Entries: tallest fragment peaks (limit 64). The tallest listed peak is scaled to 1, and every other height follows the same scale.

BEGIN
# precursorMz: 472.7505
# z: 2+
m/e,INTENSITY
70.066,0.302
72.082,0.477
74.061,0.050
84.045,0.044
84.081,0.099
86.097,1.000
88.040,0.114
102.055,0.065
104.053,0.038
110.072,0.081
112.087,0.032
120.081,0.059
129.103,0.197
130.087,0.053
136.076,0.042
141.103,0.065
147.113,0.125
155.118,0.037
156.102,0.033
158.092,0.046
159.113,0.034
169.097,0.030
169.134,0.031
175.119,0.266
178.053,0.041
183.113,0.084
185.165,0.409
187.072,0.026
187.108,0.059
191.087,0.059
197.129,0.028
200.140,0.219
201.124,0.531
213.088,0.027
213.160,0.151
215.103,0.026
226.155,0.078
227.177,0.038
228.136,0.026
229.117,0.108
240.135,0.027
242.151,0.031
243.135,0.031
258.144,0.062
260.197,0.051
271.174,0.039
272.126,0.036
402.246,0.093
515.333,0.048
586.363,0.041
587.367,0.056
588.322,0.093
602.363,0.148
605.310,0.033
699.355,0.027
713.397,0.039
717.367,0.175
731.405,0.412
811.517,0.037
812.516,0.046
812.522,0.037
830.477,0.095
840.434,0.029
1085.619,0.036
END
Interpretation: NIEGWVAR, high
Elemental formula: C42H65N13O12
Theoretical neutral mass: 943.4876 Da
Mass error: -1.2 ppm
Share of listed intensity explained: 36%
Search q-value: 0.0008
Protein match: Bifunctional protein GlmU (glmU, A0ABY3ZA39)
Residues whose order the peaks leave open: N1-I2, G4-V6
Peak annotations:
  175.119 y1
  588.322 y5
  717.367 y6
  228.136 b2
  699.355 b6
  158.092 y1-NH3
  200.140 a2
  72.082 V immonium
  84.045 E-H2O immonium
  86.097 L/I immonium
  102.055 E immonium
  112.087 R-NH3 immonium

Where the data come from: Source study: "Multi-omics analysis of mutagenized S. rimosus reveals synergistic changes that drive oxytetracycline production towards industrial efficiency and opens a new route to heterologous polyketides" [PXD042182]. The sample comes from Streptomyces rimosus subsp. rimosus. Conditions of this sample: material: cells. The peptides result from digestion with trypsin. Which instrument? Q Exactive HF. Fragments with a clear isotope pattern were recalculated as singly charged ions.